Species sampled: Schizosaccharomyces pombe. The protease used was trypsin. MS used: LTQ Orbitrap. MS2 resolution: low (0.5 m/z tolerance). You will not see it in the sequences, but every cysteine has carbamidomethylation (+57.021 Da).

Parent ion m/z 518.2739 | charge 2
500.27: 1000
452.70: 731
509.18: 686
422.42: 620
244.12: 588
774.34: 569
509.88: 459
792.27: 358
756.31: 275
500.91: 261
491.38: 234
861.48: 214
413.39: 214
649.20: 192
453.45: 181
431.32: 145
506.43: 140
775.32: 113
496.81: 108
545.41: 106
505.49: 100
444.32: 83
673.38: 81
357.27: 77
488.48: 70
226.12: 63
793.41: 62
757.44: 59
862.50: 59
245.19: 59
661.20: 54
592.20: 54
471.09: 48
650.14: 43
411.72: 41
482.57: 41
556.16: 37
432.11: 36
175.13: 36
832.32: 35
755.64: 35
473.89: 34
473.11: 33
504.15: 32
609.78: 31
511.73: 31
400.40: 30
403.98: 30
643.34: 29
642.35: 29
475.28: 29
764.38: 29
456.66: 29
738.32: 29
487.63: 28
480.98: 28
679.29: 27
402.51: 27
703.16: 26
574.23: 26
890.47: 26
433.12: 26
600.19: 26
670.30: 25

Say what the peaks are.
244.12	y2 +PK
357.27	y3 +I
444.32	y4 +S
545.41	y5 +T
673.38	y6 +Q
774.34	y7 +T
861.48	y8 +S
431.32	y8++
175.13	b2 +SS
491.38	b5 +STQ
592.20	b6 +T
679.29	b7 +S
792.27	b8 +I
226.12	y2-H2O
756.31	y7-H2O
422.42	y8-H2O++
473.11	b5-H2O
574.23	b6-H2O
661.20	b7-H2O
509.18	prec-H2O++
793.41	b8 iso1
862.50	y8 iso1

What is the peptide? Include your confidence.
SSSTQTSIPK 0.99

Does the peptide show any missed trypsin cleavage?
No, none.

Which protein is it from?
Putative general negative regulator of transcription C16C9.04c (SPAC16C9.04c, Q09818), residues 378 to 387.

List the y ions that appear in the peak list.
y2, y3, y4, y5, y6, y7 and y8.

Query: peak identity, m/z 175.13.
The ion observed at m/z 175.13 is b2. It represents the first 2 residues (SS), charge 1+.